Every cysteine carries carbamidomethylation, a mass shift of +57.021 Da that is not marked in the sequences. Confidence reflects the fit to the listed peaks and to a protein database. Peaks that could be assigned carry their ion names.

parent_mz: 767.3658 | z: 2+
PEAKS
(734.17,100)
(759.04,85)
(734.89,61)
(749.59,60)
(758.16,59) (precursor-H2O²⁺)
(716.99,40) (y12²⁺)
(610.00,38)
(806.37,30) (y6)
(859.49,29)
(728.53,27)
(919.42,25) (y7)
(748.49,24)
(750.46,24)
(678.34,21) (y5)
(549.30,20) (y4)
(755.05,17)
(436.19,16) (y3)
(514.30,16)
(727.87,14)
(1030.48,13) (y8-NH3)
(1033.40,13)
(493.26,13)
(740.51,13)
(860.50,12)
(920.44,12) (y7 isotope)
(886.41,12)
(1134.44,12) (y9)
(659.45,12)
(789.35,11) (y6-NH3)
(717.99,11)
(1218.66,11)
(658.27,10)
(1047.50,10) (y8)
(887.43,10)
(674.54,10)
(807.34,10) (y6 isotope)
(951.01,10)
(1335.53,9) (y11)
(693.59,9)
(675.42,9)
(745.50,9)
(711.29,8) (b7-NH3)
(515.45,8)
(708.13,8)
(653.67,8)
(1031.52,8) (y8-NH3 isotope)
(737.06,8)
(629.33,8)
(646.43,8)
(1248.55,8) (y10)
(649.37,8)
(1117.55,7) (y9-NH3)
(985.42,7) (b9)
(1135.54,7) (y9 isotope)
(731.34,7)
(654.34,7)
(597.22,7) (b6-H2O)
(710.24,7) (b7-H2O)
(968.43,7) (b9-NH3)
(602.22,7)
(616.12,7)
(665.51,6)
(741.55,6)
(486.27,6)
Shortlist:
- TPSNSQIQELCEK [99%]
Mods: only the fixed ones
Molecular formula: C62H104N18O25S
Theoretical neutral mass: 1532.7141 Da
Error: +1.9 ppm
Share of listed intensity explained: 32%
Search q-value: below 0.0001
Measured neutral mass: 1532.717 Da
Stretches of unproven order: C11-K13

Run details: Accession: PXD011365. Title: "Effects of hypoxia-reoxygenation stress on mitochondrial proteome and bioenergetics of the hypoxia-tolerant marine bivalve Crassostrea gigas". Sample from Magallana gigas. Sample conditions: material: gill mitochondria; extract: phosphoprotein-enriched mitochondrial proteins. The proteins underwent trypsin digestion. Low-resolution MS/MS; allow 0.5 m/z on fragment masses.